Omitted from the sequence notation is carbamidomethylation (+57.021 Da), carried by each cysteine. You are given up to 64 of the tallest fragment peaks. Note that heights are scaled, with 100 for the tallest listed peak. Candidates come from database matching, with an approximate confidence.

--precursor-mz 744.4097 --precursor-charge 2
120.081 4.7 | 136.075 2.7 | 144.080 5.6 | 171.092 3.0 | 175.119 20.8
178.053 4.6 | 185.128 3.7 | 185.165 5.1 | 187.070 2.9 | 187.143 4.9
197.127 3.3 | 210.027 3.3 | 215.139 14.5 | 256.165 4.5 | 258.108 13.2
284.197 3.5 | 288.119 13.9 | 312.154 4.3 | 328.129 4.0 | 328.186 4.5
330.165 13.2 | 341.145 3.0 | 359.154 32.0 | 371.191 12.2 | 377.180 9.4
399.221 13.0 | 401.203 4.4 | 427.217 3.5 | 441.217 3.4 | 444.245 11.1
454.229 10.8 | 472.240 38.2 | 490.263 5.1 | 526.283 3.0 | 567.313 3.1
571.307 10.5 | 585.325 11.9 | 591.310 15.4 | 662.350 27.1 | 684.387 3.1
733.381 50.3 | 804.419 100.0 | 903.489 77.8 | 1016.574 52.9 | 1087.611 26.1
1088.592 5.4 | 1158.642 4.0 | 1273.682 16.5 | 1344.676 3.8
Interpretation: ITDAALVAAATLSDR
Posterior probability: 0.99
Elemental formula: C63H110N18O23
Calculated monoisotopic mass: 1486.7991 Da
Bonds covered: 12 of 14
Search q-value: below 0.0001
From protein: Chaperone protein ClpB (clpB, A0A9R0P8C6)
Residues: 368-382
Species: Amycolatopsis mediterranei
Observed mass: 1486.805 Da
Labelled peaks: 175.12 = y1, 185.13 = int. AL, 187.07 = int. DA, 187.14 = a2, 197.13 = b2-H2O, 215.14 = b2, 256.17 = int. AAL, 258.11 = int. DAA, 284.20 = int. ALV, 288.12 = int. TDA, 312.15 = b3-H2O, 330.17 = b3, 359.15 = int. TDAA, 371.19 = int. DAAL, 377.18 = y3, 401.20 = b4, 444.25 = a5, 454.23 = b5-H2O, 472.24 = b5, 490.26 = y4, 567.31 = b6-H2O, 585.33 = b6, 591.31 = y5, 662.35 = y6, 684.39 = b7, 733.38 = y7, 804.42 = y8, 903.49 = y9, 1016.57 = y10, 1087.61 = y11, 1158.64 = y12, 1273.68 = y13

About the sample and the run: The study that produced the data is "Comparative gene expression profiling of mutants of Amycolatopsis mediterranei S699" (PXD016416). The sample derives from Amycolatopsis mediterranei S699. Sample conditions: material: cells. The digestion used trypsin. Acquired on Q Exactive.